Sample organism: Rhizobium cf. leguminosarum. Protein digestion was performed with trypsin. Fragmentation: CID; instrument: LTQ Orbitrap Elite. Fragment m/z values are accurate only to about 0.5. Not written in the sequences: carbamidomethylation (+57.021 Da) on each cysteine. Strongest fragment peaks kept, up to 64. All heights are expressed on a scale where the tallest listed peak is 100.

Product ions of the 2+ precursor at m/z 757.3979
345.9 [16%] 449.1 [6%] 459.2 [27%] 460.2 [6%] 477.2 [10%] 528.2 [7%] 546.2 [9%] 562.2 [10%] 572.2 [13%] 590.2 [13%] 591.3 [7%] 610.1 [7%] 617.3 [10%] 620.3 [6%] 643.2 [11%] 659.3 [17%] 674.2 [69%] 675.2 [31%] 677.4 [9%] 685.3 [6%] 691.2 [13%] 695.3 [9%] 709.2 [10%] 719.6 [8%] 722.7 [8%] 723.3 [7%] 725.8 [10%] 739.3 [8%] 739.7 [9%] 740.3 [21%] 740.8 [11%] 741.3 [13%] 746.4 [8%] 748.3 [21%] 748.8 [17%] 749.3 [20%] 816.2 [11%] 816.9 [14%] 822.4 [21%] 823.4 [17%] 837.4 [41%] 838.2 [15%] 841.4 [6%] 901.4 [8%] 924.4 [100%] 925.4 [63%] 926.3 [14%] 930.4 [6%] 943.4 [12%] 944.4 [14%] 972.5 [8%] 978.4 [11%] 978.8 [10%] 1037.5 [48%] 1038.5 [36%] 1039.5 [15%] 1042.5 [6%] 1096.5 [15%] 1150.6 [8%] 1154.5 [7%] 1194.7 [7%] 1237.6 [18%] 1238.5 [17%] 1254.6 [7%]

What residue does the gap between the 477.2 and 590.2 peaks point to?
A residue mass of 113.1, that of leucine or isoleucine (L/I), matches the observed gap of 113.0.

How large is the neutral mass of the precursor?
1512.781 Da; that is (m/z − 1.00728) times 2.

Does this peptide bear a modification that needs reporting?
No, none to report.

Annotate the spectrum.
674.2 -> y6; 837.4 -> y7; 924.4 -> y8; 1037.5 -> y9; 1150.6 -> y10; 1237.6 -> y11; 477.2 -> b4; 590.2 -> b5; 677.4 -> b6; 459.2 -> b4-H2O; 659.3 -> b6-H2O; 822.4 -> b7-H2O; 748.3 -> precursor-H2O++; 675.2 -> y6 M+1; 838.2 -> y7 M+1; 925.4 -> y8 M+1; 1038.5 -> y9 M+1; 1238.5 -> y11 M+1

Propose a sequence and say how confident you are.
YLSIISYPQQSSK 99%

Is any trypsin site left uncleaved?
No site was missed.

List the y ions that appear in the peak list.
y6, y7, y8, y9, y10 and y11.

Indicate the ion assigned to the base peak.
The peak at m/z 924.4 is y8: the last 8 residues (SYPQQSSK), charge 1+.

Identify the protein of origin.
MerR family transcriptional regulator (A4A59_31570, A0A154IBP4, Rhizobium leguminosarum), residues 214 to 226; it is shared, with other genes numbering 6.